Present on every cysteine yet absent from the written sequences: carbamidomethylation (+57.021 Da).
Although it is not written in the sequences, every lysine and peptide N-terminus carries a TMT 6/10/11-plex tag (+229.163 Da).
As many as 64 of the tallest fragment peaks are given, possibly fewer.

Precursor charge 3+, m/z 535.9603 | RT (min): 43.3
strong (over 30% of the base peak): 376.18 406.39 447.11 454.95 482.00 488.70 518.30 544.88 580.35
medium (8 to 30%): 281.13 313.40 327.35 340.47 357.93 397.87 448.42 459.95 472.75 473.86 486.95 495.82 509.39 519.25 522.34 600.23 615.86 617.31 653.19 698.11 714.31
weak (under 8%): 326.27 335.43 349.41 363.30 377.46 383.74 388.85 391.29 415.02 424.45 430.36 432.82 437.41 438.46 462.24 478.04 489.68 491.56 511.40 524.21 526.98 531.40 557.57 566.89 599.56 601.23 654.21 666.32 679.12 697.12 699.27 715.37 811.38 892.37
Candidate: AETS(+79.97)PPPVAAK (0.85); or AET(+79.97)SPPPVAAK (0.10)
The fragments leave the site open.
Modified residues: phosphorylation on S4; Elemental formula: C63[13C]8H119N14[15N]2O23P; Mass error: +0.6 ppm; Share of listed intensity explained: 54%; Protein's organism: Mus musculus; Order not fixed by the main ion series: E2-S4
Peak labels for the first candidate: 447.11: y2 | 518.30: y3 | 454.95: y7 2+ | 580.35: b9 2+ | 406.39: y6 2+ | 376.18: y1 | 544.88: b8 2+ | 600.23: b4-H3PO4 or y4-NH3 | 519.25: y3 isotope | 615.86: b10 2+ | 714.31: y5 | 495.82: b8-H3PO4 2+ | 653.19: y10 2+ | 698.11: b4 | 617.31: y4 | 357.93: y5 2+ | 715.37: y5 isotope | 892.37: b6 | 811.38: y6 | 699.27: b4 isotope

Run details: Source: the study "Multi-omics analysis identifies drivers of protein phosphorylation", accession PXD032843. The biological source of the sample is Mus musculus. Sample conditions: strain: Collaborative Cross strains (mixed in multiplex); material: liver; treatment: fasted 6 hours; extract: Fe-NTA phosphopeptide enrichment; multiplexed samples: male and female mice of 58 Collaborative Cross strains plus pooled reference. Proteolytic enzyme: trypsin. The experiment used CID for fragmentation. Fragments were measured at unit resolution, so match them within 0.5 m/z.